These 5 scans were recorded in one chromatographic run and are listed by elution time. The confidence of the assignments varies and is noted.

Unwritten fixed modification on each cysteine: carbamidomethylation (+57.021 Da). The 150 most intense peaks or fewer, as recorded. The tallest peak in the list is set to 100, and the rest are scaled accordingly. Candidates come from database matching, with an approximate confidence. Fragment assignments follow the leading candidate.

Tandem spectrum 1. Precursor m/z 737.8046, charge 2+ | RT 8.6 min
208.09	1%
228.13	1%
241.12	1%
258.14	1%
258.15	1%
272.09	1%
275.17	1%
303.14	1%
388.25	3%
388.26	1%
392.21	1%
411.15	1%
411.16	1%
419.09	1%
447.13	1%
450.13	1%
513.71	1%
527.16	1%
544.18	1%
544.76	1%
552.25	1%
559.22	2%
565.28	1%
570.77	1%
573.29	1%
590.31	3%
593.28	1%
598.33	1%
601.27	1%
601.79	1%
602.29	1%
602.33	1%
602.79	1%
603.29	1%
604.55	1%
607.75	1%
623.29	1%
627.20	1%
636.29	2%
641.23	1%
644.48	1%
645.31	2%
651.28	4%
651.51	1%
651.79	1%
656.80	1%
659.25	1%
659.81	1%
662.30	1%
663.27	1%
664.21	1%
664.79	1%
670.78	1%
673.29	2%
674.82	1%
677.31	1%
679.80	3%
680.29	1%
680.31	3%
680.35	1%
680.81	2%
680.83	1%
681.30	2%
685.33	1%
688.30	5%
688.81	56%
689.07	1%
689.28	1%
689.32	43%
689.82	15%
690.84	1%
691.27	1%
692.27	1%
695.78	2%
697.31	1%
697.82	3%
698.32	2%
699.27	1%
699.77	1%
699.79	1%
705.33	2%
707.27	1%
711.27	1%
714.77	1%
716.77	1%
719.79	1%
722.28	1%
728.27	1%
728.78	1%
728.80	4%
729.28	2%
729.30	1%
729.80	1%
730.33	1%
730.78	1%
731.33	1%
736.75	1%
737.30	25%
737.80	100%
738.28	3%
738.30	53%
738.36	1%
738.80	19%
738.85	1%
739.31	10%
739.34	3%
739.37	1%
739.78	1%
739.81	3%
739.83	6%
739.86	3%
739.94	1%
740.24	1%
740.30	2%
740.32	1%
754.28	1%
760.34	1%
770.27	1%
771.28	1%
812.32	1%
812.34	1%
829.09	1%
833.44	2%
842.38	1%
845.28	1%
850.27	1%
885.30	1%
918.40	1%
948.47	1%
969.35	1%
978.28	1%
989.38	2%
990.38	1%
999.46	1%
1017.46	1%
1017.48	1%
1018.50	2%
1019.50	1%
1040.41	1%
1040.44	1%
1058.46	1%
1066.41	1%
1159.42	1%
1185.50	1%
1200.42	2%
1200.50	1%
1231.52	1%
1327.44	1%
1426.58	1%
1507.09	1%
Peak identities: y2-NH3 (258.15), b3-NH3 (272.09), y2 (275.17), y3 (388.26), b10++ (544.18), y10-H3PO4++ (544.76), y5-NH3 (573.29), y5 (590.31), y11-H3PO4++ (601.79), y11-H3PO4++ isotope (602.29), y11-H3PO4++ 2nd isotope (602.79), y11-H3PO4++ 3rd isotope (603.29), y12-H3PO4++ (645.31), y6-NH3 (688.30), parent-H3PO4++ (688.81), parent-H3PO4++ isotope (689.32), parent-H3PO4++ 2nd isotope (689.82), y6 (705.33), parent-H2O++ (728.80), parent-NH3++ (729.28), parent-H2O++ isotope (729.30), parent-H2O++ 2nd isotope (729.80), parent++ (737.80), parent++ isotope (738.30), parent++ 2nd isotope (738.80), parent++ 3rd isotope (739.31), b7 (770.27), y7 (833.44), b8 (885.30), y8 (948.47), b10-H3PO4 (989.38), b10-H3PO4 isotope (990.38), y9-H3PO4 (1017.48), b11 (1200.42)
Top candidate: SSNAS[Phospho]DKDSDLQK
Posterior probability: 90%
Modifications: phosphorylation on S5 | Mass error: -2.6 ppm | Explained intensity: 66% | Precursor neutral mass: 1473.595 Da | Order taken from the database: S1-S5, S9-D10, Q12-K13

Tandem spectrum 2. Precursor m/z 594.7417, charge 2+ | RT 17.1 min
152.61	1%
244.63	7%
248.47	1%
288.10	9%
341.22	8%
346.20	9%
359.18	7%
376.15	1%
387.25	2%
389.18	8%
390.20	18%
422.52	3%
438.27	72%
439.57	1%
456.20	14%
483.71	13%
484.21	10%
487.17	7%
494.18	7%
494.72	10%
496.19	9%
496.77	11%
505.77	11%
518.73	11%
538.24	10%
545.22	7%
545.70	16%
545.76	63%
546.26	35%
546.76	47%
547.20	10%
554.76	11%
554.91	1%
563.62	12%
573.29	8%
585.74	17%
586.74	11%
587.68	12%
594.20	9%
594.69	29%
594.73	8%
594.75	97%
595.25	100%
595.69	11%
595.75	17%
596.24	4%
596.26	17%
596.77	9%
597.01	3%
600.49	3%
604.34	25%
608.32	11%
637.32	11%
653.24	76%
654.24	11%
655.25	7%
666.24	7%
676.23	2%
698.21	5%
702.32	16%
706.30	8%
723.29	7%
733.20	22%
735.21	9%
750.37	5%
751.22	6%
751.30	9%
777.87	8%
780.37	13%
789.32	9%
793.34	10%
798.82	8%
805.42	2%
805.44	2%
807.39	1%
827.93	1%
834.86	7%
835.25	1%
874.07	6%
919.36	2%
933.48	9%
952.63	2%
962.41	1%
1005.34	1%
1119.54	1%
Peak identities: y3 (341.22), y4 (438.27), b3 (487.17), parent-H3PO4++ (545.76), parent-H3PO4++ isotope (546.26), parent-H3PO4++ 2nd isotope (546.76), parent-H2O++ (585.74), parent++ (594.75), parent++ isotope (595.25), parent++ 2nd isotope (595.75), y6-H3PO4 (604.34), b5-H3PO4 (653.24), b5-H3PO4 isotope (654.24), b5-H3PO4 2nd isotope (655.25), y6 (702.32), b5-H2O (733.20), b5 (751.22)
Top candidate: RYS[Phospho]PS[Phospho]PPPK
Posterior probability: 75%
Other candidates: RY[Phospho]SPS[Phospho]PPPK - 10%
Same sequence; the site is what is uncertain.
Precursor neutral mass: 1187.469 Da

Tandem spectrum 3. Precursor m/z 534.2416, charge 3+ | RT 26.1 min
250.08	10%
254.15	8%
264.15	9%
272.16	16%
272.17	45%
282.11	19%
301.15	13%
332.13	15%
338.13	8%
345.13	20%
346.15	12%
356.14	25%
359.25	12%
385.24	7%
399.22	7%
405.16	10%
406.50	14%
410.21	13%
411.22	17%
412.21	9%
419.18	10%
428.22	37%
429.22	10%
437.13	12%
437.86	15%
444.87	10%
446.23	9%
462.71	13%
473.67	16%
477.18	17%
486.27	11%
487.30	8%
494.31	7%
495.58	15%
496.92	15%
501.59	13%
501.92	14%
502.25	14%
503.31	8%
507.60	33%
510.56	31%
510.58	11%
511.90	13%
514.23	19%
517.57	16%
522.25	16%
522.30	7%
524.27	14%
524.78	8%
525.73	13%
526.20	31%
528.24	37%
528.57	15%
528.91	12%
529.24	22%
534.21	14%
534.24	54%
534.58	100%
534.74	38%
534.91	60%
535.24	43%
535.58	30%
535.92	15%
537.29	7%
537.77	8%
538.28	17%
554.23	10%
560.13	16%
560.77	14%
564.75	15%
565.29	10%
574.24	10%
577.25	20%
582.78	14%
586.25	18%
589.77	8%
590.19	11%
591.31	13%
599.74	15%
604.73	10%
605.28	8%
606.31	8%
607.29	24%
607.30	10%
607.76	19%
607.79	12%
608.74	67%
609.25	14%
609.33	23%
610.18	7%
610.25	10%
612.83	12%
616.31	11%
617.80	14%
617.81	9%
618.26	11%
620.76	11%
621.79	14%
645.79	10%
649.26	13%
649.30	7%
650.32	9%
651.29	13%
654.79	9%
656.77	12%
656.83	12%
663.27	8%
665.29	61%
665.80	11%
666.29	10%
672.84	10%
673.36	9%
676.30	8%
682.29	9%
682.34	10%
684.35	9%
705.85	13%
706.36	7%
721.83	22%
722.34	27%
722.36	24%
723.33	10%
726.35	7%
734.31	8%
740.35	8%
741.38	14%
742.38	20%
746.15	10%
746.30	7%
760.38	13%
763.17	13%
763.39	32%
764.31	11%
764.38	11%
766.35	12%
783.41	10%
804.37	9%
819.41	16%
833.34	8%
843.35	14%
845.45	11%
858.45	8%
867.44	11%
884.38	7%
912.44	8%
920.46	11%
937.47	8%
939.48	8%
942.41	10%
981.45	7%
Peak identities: b3-H2O (254.15), b3 (272.16), y2 (272.17), y5++ (332.13), b4 (385.24), b8-H2O++ (410.21), y4-H3PO4 (428.22), y4-H3PO4 isotope (429.22), a5 (494.31), parent-H3PO4+++ (501.59), parent-H3PO4+++ isotope (501.92), parent-H3PO4+++ 2nd isotope (502.25), y13+++ (510.56), b5 (522.30), y4 (526.20), parent-H2O+++ (528.24), parent-H2O+++ isotope (528.57), parent-H2O+++ 2nd isotope (528.91), parent-H2O+++ 3rd isotope (529.24), parent+++ (534.24), parent+++ isotope (534.58), parent+++ 2nd isotope (534.91), b10++ (538.28), y5-H3PO4 (565.29), b6-H2O (591.31), y10-H2O++ (599.74), y10++ (608.74), y10++ isotope (609.25), b6 (609.33), b12-H3PO4++ (616.31), y11-NH3++ (656.77), b12++ (665.29), y12-H3PO4++ (672.84), y12++ (721.83), b7-H2O (722.36), y6-H2O (746.30), y7-H3PO4 (763.39), y6 (764.31), b8-H2O (819.41), y7-H2O (843.35), b9-H2O (920.46), y9-H3PO4 (981.45)
Top candidate: ASLLHSMPTHSS[Phospho]PR
Posterior probability: 85%
Other candidates: ASLLHSMPTHS[Phospho]SPR - 10%
Same sequence; the site is what is uncertain.
Modifications: phosphorylation on S12 | Mass error: -12.4 ppm | Explained intensity: 41% | Precursor neutral mass: 1599.703 Da | Order taken from the database: M7-P8, S11-S12, P13-R14

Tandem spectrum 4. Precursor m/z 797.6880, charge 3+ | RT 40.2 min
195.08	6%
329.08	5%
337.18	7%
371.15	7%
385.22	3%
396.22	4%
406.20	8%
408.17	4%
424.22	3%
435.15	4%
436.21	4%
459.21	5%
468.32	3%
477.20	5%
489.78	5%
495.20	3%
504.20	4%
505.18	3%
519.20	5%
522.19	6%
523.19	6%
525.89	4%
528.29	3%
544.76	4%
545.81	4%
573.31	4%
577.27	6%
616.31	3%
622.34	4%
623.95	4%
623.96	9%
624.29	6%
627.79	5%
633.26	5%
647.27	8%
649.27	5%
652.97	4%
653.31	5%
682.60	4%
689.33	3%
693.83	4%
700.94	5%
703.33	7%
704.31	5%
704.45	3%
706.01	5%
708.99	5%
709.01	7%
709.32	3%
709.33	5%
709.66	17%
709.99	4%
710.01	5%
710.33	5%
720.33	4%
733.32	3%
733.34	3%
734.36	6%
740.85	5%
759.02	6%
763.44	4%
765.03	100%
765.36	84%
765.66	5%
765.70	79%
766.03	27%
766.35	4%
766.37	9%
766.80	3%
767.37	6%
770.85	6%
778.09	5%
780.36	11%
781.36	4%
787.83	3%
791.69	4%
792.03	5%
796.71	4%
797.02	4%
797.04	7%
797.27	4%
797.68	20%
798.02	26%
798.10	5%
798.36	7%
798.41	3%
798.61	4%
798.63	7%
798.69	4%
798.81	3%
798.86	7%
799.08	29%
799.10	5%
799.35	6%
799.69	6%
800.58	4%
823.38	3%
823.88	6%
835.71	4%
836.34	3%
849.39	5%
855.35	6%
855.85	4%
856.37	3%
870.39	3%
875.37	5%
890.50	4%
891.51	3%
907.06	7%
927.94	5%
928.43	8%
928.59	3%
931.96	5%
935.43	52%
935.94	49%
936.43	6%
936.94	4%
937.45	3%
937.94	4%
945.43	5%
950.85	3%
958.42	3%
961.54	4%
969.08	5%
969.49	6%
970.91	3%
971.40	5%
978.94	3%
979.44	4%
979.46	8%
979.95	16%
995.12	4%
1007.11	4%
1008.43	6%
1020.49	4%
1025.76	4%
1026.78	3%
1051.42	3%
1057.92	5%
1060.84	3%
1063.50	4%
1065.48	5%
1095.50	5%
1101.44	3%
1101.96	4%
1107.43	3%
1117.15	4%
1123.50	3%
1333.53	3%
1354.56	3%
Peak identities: b4-H3PO4 (337.18), internal PSAD (371.15), b5-H3PO4 (424.22), b4 (435.15), b5 (522.19), y22+++ (708.99), y22+++ isotope (709.33), y7 (733.34), parent-H3PO4+++ (765.03), parent-H3PO4+++ isotope (765.36), parent-H3PO4+++ 2nd isotope (765.70), parent-H3PO4+++ 3rd isotope (766.03), y15-NH3++ (770.85), parent-H2O+++ (791.69), parent-H2O+++ isotope (792.03), parent+++ (797.68), parent+++ isotope (798.02), b18-H2O++ (849.39), y8 (870.39), y19++ (935.43), y19++ isotope (935.94), y19++ 2nd isotope (936.43), y9 (969.49), y20++ (978.94), y20++ isotope (979.44), b14-H2O (1333.53)
Top candidate: VS[Phospho]PASPAGSPSADFAVHGESLGDR
Posterior probability: 55%
Precursor neutral mass: 2390.042 Da

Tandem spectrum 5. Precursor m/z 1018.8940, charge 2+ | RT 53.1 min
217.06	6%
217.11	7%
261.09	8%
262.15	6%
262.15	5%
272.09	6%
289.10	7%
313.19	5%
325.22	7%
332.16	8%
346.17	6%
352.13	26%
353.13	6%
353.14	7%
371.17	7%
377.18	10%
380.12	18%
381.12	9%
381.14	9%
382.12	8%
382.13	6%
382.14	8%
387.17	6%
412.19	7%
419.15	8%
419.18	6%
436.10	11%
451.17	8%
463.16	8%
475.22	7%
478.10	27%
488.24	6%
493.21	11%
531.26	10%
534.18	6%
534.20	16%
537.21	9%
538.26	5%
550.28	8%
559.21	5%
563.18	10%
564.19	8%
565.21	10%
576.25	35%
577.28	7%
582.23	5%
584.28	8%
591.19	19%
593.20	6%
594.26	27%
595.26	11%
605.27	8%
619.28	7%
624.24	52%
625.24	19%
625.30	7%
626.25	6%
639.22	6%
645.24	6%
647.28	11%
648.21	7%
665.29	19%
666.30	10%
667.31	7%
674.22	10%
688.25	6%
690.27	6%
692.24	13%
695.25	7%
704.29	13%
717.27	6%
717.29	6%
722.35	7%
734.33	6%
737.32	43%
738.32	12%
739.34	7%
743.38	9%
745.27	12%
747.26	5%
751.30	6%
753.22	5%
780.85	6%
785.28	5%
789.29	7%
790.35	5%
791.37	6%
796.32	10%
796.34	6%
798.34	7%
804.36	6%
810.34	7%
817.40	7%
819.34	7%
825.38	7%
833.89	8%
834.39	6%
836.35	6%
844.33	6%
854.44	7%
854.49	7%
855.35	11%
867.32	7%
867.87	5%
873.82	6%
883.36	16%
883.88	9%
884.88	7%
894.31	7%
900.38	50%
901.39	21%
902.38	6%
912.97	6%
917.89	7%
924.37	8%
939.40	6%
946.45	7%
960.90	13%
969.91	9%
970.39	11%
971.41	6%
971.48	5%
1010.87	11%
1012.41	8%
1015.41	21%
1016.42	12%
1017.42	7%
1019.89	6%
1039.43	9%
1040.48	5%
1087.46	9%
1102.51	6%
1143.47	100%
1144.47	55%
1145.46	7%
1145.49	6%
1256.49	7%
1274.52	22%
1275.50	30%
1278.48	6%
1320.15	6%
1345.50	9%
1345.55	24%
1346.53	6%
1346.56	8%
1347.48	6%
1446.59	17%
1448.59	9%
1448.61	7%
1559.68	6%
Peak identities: b2-H3PO4 (217.06), y2 (262.15), y3 (377.18), b3-H3PO4 (380.12), b3-H3PO4 isotope (381.12), b3 (478.10), b4-H3PO4 (493.21), y4 (537.21), b4 (591.19), b5-H3PO4 (594.26), b5-H3PO4 isotope (595.26), y5 (624.24), y5 isotope (625.24), y5 2nd isotope (626.25), b6-H3PO4 (665.29), b5-H2O (674.22), b5 (692.24), y6 (737.32), b6-H2O (745.27), b7-H3PO4 (796.34), y7-NH3 (883.36), b7 (894.31), y7 (900.38), y7 isotope (901.39), b9-H3PO4 (924.37), parent-H3PO4++ (969.91), y8 (1015.41), y8 isotope (1016.42), y8 2nd isotope (1017.42), b10-H3PO4 (1039.43), y10 (1143.47), y10 isotope (1144.47), y11-H2O (1256.49), y11 (1274.52), y12 (1345.55), y12 isotope (1346.56), y13 (1446.59), y14 (1559.68)
Top candidate: M[Oxidation]S[Phospho]YLTAMGADYLSCDSR
Posterior probability: 99%
Modifications: oxidation on M1 and phosphorylation on S2 | Mass error: +0.4 ppm | Explained intensity: 45% | Precursor neutral mass: 2035.773 Da | Order taken from the database: M1-Y3, G8-A9, S16-R17

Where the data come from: Origin (species): Homo sapiens. Proteogenomic study of adenocarcinoma of the esophagogastric junction (AEG), profiling the proteome and phosphoproteome of tumor tissues and paired normal adjacent tissues from 103 untreated patients. Tumor versus normal differences and proteomic subtypes of tumors were examined. Digested with trypsin. Spectra from autoflex.